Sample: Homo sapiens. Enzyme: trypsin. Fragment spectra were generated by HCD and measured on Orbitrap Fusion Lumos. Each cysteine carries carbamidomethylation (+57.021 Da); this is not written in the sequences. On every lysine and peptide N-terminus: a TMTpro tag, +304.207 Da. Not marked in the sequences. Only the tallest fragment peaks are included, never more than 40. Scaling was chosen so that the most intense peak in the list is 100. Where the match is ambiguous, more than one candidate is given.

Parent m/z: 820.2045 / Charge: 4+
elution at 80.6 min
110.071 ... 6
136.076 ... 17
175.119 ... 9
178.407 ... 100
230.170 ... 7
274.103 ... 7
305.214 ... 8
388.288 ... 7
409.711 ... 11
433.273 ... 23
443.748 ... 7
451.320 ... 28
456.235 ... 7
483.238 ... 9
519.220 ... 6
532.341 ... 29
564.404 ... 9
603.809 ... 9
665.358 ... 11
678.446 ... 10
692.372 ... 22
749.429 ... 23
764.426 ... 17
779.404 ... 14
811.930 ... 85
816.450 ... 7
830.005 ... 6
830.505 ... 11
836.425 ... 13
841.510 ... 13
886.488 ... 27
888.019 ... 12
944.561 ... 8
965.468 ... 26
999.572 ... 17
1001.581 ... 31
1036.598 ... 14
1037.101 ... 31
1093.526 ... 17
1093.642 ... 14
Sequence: QVCSGEQLANLDKNILHSFVQLR
Match confidence: very high
Mods: only the fixed ones
Elemental formula: C131[13C]14H239N37[15N]4O42S
Calculated monoisotopic mass: 3276.7898 Da
Intensity explained: 43%
Cleavages seen: 13 of 22
Protein: Exocyst complex component 5 (EXOC5, O00471)
Species: Homo sapiens
Order taken from the database: A9-D12, K13-I15, S18-L22
Ions assigned:
110.071 ... 6 = H immonium
136.076 ... 17 = ?
175.119 ... 9 = y1
178.407 ... 100 = ?
230.170 ... 7 = ?
274.103 ... 7 = SGE internal
305.214 ... 8 = whole tag
388.288 ... 7 = ?
409.711 ... 11 = ?
433.273 ... 23 = b1
443.748 ... 7 = y7²⁺
451.320 ... 28 = ?
456.235 ... 7 = ?
483.238 ... 9 = ?
519.220 ... 6 = ?
532.341 ... 29 = b2
564.404 ... 9 = ?
603.809 ... 9 = ?
665.358 ... 11 = ?
678.446 ... 10 = ?
692.372 ... 22 = b3
749.429 ... 23 = y6
764.426 ... 17 = ?
779.404 ... 14 = b4
811.930 ... 85 = ?
816.450 ... 7 = ?
830.005 ... 6 = y11²⁺
830.505 ... 11 = y11²⁺ iso1
836.425 ... 13 = b5
841.510 ... 13 = ?
886.488 ... 27 = y7
888.019 ... 12 = ?
944.561 ... 8 = ?
965.468 ... 26 = b6
999.572 ... 17 = y8
1001.581 ... 31 = ?
1036.598 ... 14 = y15²⁺
1037.101 ... 31 = y15²⁺ iso1
1093.526 ... 17 = b7
1093.642 ... 14 = ?